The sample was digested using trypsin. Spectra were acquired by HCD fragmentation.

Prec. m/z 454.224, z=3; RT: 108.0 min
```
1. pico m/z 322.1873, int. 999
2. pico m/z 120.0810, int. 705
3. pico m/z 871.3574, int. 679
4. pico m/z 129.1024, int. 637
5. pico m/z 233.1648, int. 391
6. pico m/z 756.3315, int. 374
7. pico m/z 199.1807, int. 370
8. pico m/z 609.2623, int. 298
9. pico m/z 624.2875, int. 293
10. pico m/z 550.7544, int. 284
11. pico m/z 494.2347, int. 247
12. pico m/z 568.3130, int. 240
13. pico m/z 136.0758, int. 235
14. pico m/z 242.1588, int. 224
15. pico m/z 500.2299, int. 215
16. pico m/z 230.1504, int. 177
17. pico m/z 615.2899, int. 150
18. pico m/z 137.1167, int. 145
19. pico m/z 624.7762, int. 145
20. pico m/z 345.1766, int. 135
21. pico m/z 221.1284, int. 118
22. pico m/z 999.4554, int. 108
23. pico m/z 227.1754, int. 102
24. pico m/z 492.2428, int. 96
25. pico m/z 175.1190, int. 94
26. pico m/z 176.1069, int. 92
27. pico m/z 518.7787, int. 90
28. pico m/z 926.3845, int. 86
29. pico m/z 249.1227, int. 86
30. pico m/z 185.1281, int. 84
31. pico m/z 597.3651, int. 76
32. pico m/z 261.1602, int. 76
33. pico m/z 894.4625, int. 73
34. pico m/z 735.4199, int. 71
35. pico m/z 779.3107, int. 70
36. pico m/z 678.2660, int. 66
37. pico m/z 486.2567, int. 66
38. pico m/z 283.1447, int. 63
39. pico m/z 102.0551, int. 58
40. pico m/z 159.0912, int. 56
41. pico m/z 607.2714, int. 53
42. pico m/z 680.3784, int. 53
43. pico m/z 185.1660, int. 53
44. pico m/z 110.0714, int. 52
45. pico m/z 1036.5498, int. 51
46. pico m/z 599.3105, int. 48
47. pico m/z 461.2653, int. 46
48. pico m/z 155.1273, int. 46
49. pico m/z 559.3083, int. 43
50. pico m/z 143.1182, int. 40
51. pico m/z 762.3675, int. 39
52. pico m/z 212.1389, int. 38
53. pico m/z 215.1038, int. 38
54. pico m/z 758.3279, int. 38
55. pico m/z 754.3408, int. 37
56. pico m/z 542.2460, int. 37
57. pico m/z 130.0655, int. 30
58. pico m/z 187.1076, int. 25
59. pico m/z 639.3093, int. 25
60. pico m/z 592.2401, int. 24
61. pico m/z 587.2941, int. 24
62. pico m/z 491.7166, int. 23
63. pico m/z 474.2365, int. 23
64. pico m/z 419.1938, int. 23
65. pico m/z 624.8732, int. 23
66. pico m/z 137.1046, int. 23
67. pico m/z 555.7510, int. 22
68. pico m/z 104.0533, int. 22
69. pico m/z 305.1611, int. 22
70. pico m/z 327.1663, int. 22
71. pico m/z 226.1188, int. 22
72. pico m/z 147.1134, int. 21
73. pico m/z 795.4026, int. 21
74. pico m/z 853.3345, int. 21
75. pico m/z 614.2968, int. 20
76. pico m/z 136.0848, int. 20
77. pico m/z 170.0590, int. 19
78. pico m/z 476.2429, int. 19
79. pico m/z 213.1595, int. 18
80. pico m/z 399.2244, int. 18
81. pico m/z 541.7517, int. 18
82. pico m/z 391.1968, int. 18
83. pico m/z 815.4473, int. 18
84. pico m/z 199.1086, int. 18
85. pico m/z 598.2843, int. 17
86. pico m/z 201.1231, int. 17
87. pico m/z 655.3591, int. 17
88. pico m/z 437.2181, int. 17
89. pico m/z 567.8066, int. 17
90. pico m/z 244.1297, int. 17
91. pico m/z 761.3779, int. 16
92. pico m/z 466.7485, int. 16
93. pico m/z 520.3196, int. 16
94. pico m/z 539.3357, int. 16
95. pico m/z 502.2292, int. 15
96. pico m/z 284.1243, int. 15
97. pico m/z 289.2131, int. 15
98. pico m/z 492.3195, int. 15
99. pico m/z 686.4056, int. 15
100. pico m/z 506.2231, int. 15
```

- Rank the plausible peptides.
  {"IFTKDFN(deam)GDFR": "99%"}

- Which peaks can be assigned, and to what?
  {"y1 +R": 175.1190, "y2 +F": 322.1873, "y3 +D": 437.2181, "y4 +G": 494.2347, "y5 +N(deam)": 609.2623, "y6 +F": 756.3315, "y7 +D": 871.3574, "y8 +K": 999.4554, "y8²⁺": 500.2299, "y9²⁺ +T": 550.7544, "y10²⁺ +F": 624.2875, "b2 +IF": 261.1602, "y2-NH3": 305.1611, "y5-NH3": 592.2401, "y8-NH3²⁺": 491.7166, "y9-H2O²⁺": 541.7517, "y9-NH3²⁺": 542.2460, "a2": 233.1648, "TK-H2O internal": 212.1389, "FT-CO internal": 221.1284, "TK internal": 230.1504, "KD internal": 244.1297, "FT internal": 249.1227, "TKD-H2O internal": 327.1663, "TKD internal": 345.1766, "KDF internal": 391.1968, "FTKD internal": 492.2428, "KDFN(deam) internal": 506.2231, "imm(F)": 120.0810}

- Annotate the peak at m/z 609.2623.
  The ion y5 accounts for m/z 609.2623: the last 5 residues (NGDFR), charge 1+.

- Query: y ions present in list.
  y1, y2, y3, y4, y5, y6, y7, y8, y9 and y10.

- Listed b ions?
  b2.

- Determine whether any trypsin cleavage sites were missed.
  Cleavage was missed after K4, for a total of 1.